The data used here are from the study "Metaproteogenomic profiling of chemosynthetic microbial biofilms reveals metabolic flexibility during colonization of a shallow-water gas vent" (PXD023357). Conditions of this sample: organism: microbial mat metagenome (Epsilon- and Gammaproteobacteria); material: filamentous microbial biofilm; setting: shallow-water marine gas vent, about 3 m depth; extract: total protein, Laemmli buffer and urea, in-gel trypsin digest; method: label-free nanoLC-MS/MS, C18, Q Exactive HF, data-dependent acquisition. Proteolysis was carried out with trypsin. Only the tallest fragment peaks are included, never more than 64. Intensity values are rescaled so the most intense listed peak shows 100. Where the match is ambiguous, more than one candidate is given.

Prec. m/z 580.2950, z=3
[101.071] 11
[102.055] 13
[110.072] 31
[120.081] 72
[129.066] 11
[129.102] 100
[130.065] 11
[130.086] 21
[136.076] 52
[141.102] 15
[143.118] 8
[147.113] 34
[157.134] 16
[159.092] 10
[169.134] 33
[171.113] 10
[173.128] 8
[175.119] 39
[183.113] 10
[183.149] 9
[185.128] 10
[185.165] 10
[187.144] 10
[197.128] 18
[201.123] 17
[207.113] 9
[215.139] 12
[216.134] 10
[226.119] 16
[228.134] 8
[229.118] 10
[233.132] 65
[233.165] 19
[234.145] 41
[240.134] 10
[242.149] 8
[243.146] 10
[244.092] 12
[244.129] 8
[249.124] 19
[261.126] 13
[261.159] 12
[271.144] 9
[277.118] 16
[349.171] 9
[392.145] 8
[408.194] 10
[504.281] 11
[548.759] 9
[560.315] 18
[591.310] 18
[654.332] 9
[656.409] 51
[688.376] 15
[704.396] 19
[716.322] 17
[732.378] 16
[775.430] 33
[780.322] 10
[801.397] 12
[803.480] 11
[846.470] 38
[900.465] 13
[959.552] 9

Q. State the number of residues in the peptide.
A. Residues: 15.

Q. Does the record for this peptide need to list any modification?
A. Yes. To report: oxidation on M1.

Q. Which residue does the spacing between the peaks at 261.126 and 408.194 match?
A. Observed 147.068, residue mass 147.068, matched to phenylalanine (F).

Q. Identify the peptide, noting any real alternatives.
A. M(+15.99)IFEDQLAAIKNDSK
Match confidence: 99%

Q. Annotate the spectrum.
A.
| m/z | ion |
|---|---|
| 101.07 | immonium Q |
| 102.06 | immonium E |
| 120.08 | immonium F |
| 129.10 | y1-H2O |
| 130.09 | y1-NH3 |
| 147.11 | y1 |
| 197.13 | b2-CH4SO |
| 216.13 | y2-H2O |
| 233.13 | a2 |
| 234.15 | y2 |
| 261.13 | b2 |
| 349.17 | y3 |
| 392.15 | int FED |
| 408.19 | b3 |
| 591.31 | y5 |
| 704.40 | y6 |
| 716.32 | b6-CH4SO |
| 775.43 | y7 |
| 780.32 | b6 |
| 846.47 | y8 |
| 959.55 | y9 |

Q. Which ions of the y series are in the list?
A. y1, y2, y3, y5, y6, y7, y8 and y9.

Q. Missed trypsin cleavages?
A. The missed-cleavage count is 1, with no cut after K11.